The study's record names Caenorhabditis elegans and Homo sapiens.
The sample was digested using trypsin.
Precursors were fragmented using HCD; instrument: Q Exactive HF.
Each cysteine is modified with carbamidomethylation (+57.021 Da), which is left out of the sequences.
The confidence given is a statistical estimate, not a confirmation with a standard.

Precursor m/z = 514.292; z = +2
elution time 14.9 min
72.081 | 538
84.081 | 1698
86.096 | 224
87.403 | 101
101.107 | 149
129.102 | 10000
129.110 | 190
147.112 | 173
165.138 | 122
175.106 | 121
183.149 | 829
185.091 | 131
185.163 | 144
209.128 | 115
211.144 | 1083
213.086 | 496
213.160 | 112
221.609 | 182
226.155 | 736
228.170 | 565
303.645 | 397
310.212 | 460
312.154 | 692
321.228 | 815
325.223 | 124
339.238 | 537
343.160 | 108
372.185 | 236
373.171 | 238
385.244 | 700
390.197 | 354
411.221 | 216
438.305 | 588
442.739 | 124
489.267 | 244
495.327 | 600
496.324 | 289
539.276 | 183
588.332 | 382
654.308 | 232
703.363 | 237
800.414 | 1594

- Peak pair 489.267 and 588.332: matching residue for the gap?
  The spacing of 99.065 matches valine (V), whose residue mass is 99.068.

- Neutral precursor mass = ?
  1026.569 Da = 2 × (m/z − 1.00728).

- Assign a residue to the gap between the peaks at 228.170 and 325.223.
  For a gap of 97.053, the match is proline (P), with residue mass 97.053.

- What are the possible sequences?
    VKPDVVQDK 99%

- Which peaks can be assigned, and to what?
  72.081 is imm(V), 84.081 is imm(K-NH3), 101.107 is imm(K), 129.102 is y1-H2O, 147.112 is y1, 211.144 is b2-NH3, 228.170 is b2, 312.154 is int(PDV), 325.223 is b3, 343.160 is int(VQD), 372.185 is y3-H2O, 373.171 is y3-NH3, 390.197 is y3, 411.221 is int(PDVV), 489.267 is y4, 588.332 is y5, 654.308 is int(PDVVQD), 703.363 is y6, 800.414 is y7

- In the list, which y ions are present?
  y1, y3, y4, y5, y6 and y7.

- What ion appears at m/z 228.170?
  Identity of m/z 228.170: b2 - the first 2 residues (VK), charge 1+.

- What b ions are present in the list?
  b2 and b3.